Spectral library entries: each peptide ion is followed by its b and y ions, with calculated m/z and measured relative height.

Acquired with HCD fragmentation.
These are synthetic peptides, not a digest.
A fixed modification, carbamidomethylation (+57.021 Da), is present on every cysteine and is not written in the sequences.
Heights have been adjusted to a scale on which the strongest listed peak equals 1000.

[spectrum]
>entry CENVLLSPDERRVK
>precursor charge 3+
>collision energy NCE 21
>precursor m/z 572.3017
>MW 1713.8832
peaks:
147.11 | 20 "y1" / 279.70 | 20 "y4^2+" / 290.08 | 330 "b2" / 344.22 | 190 "y5^2+" / 404.12 | 180 "b3" /
450.26 | 50 "y7^2+" / 493.77 | 290 "y8^2+" / 503.19 | 250 "b4" / 550.31 | 470 "y9^2+" / 606.86 | 1000 "y10^2+" /
616.28 | 90 "b5" / 656.39 | 310 "y11^2+" / 713.41 | 970 "y12^2+" / 729.36 | 40 "b6" / 777.93 | 80 "y13^2+" /
816.39 | 20 "b7" / 1028.47 | 20 "b9"

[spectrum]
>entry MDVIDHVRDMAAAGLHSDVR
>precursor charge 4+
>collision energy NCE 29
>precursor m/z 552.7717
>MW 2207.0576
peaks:
175.12 | 40 "y1" / 247.07 | 510 "b2" / 274.19 | 1000 "y2" / 307.16 | 230 "y5^2+" / 346.14 | 170 "b3" /
363.70 | 20 "y6^2+" / 389.21 | 20 "y3" / 392.21 | 60 "y7^2+" / 427.73 | 50 "y8^2+" / 463.25 | 40 "y9^2+" /
466.90 | 20 "y13^3+" / 476.25 | 180 "y4" / 483.74 | 20 "b8^2+" / 498.76 | 10 "y10^2+" / 499.92 | 20 "y14^3+" /
541.26 | 80 "b9^2+" / 545.61 | 240 "y15^3+" / 564.28 | 40 "y11^2+" / 578.28 | 40 "b16^3+" / 583.95 | 360 "y16^3+" /
607.29 | 10 "b17^3+" / 613.31 | 280 "y5" / 621.65 | 630 "y17^3+" / 642.30 | 40 "b11^2+" / 645.63 | 120 "b18^3+" /
654.67 | 620 "y18^3+" / 677.82 | 70 "b12^2+" / 693.01 | 850 "y19^3+" / 713.33 | 20 "b13^2+" / 726.39 | 20 "y6" /
741.85 | 150 "b14^2+" / 749.38 | 40 "y14^2+" / 783.41 | 120 "y7" / 798.39 | 30 "b15^2+" / 817.91 | 20 "y15^2+" /
854.45 | 70 "y8" / 875.43 | 120 "y16^2+" / 925.48 | 20 "y9" / 931.97 | 50 "y17^2+"

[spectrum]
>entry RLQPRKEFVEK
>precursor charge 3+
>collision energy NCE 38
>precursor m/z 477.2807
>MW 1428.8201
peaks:
147.11 | 663 "y1" / 199.63 | 22 "b3^2+" / 270.19 | 101 "b2" / 276.16 | 157 "y2" / 326.21 | 135 "b5^2+" /
375.22 | 34 "y3" / 390.25 | 281 "b6^2+" / 398.25 | 371 "b3" / 454.77 | 1000 "b7^2+" / 495.30 | 34 "b4" /
522.29 | 22 "y4" / 528.31 | 753 "b8^2+" / 577.84 | 449 "b9^2+" / 637.37 | 22 "y10^2+" / 642.36 | 753 "b10^2+" /
779.43 | 22 "y6" / 1032.58 | 22 "y8" / 1055.61 | 11 "b8"

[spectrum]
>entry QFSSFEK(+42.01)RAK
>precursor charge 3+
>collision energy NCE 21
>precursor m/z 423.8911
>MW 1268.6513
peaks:
147.11 | 70 "y1" / 272.68 | 70 "y4^2+" / 276.13 | 20 "b2" / 337.20 | 40 "y5^2+" / 410.74 | 230 "y6^2+" /
454.25 | 360 "y7^2+" / 497.77 | 1000 "y8^2+" / 544.36 | 20 "y4" / 562.28 | 40 "b9^2+" / 571.30 | 140 "y9^2+" /
673.40 | 20 "y5"

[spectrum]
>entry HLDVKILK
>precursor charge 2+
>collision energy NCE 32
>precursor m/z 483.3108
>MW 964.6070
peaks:
147.11 | 810 "y1" / 251.15 | 1000 "b2" / 260.20 | 570 "y2" / 297.17 | 30 "b5^2+" / 353.72 | 340 "b6^2+" /
366.18 | 360 "b3" / 373.28 | 210 "y3" / 410.26 | 220 "b7^2+" / 465.25 | 460 "b4" / 501.38 | 90 "y4" /
593.34 | 430 "b5" / 600.44 | 180 "y5" / 706.42 | 430 "b6" / 715.47 | 740 "y6" / 819.51 | 290 "b7" /
828.56 | 610 "y7"